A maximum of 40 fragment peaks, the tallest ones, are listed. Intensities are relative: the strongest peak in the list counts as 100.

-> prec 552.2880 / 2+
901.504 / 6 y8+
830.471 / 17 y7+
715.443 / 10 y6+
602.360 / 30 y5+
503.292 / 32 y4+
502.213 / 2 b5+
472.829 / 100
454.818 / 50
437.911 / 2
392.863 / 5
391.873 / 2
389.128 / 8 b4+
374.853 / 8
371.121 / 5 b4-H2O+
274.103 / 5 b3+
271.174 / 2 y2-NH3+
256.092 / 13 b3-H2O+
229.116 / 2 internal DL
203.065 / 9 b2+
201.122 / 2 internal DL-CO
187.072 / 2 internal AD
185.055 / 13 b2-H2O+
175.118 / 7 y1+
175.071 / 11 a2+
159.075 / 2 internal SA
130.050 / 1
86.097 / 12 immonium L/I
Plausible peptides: {"DSADLVSQLR": "99%"}
Modified residues: none; Formula: C45H78N14O18; Precursor error: -0.4 ppm; Share of listed intensity explained: 53%; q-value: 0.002; Observed mass: 1102.561 Da; Cleavage: one end was not made by the enzyme; Stretches of unproven order: D1-S2, S7-L9

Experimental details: The sample analysed here came from Xenopus laevis. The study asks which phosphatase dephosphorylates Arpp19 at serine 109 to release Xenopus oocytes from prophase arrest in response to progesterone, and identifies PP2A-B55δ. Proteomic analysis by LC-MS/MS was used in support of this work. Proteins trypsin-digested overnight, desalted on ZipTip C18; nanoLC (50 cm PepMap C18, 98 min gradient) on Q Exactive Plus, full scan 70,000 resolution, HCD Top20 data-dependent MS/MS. Proteins were digested with trypsin. Instrument = Q Exactive Plus.